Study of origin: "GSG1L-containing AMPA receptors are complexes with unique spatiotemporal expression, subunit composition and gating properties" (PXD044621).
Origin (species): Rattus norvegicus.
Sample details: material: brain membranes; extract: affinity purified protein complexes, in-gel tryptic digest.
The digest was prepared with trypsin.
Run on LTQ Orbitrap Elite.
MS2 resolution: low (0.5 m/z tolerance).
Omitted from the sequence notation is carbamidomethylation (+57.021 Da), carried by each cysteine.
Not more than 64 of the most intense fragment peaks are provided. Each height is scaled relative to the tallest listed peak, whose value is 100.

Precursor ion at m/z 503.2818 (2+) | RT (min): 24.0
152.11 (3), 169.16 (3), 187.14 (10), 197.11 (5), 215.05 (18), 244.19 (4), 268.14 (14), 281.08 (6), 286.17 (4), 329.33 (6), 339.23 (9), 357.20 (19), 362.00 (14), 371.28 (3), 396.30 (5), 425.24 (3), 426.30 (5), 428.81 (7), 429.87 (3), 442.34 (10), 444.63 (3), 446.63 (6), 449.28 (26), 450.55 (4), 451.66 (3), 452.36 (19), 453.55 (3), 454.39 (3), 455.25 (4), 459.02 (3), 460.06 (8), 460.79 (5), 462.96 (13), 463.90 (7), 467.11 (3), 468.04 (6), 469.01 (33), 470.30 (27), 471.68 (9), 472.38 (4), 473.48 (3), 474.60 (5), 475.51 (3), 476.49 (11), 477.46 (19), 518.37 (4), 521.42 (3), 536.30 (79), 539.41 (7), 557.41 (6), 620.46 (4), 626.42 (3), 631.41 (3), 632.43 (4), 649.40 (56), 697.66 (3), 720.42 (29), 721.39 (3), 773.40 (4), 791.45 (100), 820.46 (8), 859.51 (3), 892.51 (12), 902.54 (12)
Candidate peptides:
  LTAALSSSQK (99%)
Chemical formula: C42H76N12O16
Mass error: -1.2 ppm
Intensity explained: 67%
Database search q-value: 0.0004
Organism: Rattus norvegicus
Observed mass: 1004.549 Da
Order taken from the database: S7-Q9
Ions assigned:
152.11 3 n/a
169.16 3 n/a
187.14 10 a(2)
197.11 5 b(2)-H2O
215.05 18 b(2)
244.19 4 n/a
268.14 14 b(3)-H2O
281.08 6 n/a
286.17 4 b(3)
329.33 6 a(4)
339.23 9 b(4)-H2O
357.20 19 b(4)
362.00 14 n/a
371.28 3 n/a
396.30 5 y(8)^2
425.24 3 n/a
426.30 5 n/a
428.81 7 n/a
429.87 3 n/a
442.34 10 a(5)
444.63 3 n/a
446.63 6 n/a
449.28 26 y(4)
450.55 4 n/a
451.66 3 n/a
452.36 19 b(5)-H2O
453.55 3 b(5)-H2O iso1
454.39 3 n/a
455.25 4 n/a
459.02 3 n/a
460.06 8 n/a
460.79 5 n/a
462.96 13 n/a
463.90 7 n/a
467.11 3 n/a
468.04 6 n/a
469.01 33 n/a
470.30 27 b(5)
471.68 9 n/a
472.38 4 n/a
473.48 3 n/a
474.60 5 n/a
475.51 3 n/a
476.49 11 n/a
477.46 19 n/a
518.37 4 y(5)-H2O
521.42 3 n/a
536.30 79 y(5)
539.41 7 b(6)-H2O
557.41 6 b(6)
620.46 4 n/a
626.42 3 b(7)-H2O
631.41 3 y(6)-H2O
632.43 4 y(6)-NH3
649.40 56 y(6)
697.66 3 n/a
720.42 29 y(7)
721.39 3 y(7) iso1
773.40 4 y(8)-H2O
791.45 100 y(8)
820.46 8 n/a
859.51 3 b(9)
892.51 12 y(9)
902.54 12 n/a